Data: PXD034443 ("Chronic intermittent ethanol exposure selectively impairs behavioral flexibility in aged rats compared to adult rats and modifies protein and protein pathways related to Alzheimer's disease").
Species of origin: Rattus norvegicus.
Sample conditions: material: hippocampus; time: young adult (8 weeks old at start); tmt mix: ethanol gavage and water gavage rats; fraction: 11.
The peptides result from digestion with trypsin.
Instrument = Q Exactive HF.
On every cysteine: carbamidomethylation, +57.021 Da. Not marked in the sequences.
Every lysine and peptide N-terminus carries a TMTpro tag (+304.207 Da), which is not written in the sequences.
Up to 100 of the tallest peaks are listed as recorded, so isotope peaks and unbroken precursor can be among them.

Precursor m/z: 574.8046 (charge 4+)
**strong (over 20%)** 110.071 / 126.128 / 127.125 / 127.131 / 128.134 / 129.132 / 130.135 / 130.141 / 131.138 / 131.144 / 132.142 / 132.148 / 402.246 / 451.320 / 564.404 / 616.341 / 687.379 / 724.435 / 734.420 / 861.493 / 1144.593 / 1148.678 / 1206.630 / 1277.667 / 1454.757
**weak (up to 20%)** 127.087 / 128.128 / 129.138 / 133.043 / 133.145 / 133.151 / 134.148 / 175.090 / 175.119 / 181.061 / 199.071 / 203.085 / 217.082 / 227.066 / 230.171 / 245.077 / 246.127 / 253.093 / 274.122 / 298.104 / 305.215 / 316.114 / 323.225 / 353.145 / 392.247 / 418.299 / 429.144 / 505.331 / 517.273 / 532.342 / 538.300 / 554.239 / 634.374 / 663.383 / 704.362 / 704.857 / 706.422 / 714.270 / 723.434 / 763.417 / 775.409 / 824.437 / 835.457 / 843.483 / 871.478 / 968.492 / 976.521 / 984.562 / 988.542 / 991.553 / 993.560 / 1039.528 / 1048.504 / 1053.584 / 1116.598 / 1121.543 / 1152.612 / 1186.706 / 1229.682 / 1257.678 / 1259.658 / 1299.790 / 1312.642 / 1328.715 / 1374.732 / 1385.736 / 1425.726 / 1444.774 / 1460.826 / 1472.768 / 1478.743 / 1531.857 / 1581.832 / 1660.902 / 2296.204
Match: INMAHLCIAGSHAVN[+0.9840]GVAR 0.99
Mods: deamidation on N15
Formula: C91[13C]7H163N29[15N]2O28S2
Calculated mass: 2295.1901 Da
Error: -0.3 ppm
Intensity explained: 61%
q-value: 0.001
Observed mass: 2295.189 Da
Peak assignments: 175.119 (y1), 402.246 (y4), 517.273 (y5), 616.341 (y6), 687.379 (y7), 824.437 (y8), 968.492 (y10), 1039.528 (y11), 1152.612 (y12), 1312.642 (y13), 1425.726 (y14), 418.299 (b1), 532.342 (b2), 663.383 (b3), 734.420 (b4), 871.478 (b5), 984.562 (b6), 1144.593 (b7), 1257.678 (b8), 1328.715 (b9), 1385.736 (b10), 1472.768 (b11), 704.362 (y14-H2O²⁺), 704.857 (y14-NH3²⁺), 1454.757 (b11-H2O), 706.422 (a4), 843.483 (a5), 1116.598 (a7), 1229.682 (a8), 1444.774 (a11), 2296.204 (precursor), 175.090 (internal-MA-CO), 203.085 (internal-MA), 246.127 (internal-LC-CO), 274.122 (internal-LC), 110.071 (imm(H)), 133.043 (imm(C(cam))), 305.215 (tag ion), 126.128 (tag reporter), 127.125 (tag reporter), 127.131 (tag reporter), 128.128 (tag reporter), 128.134 (tag reporter), 129.132 (tag reporter), 129.138 (tag reporter), 130.135 (tag reporter), 130.141 (tag reporter), 131.138 (tag reporter), 131.144 (tag reporter), 132.142 (tag reporter), 132.148 (tag reporter), 133.145 (tag reporter), 133.151 (tag reporter), 134.148 (tag reporter)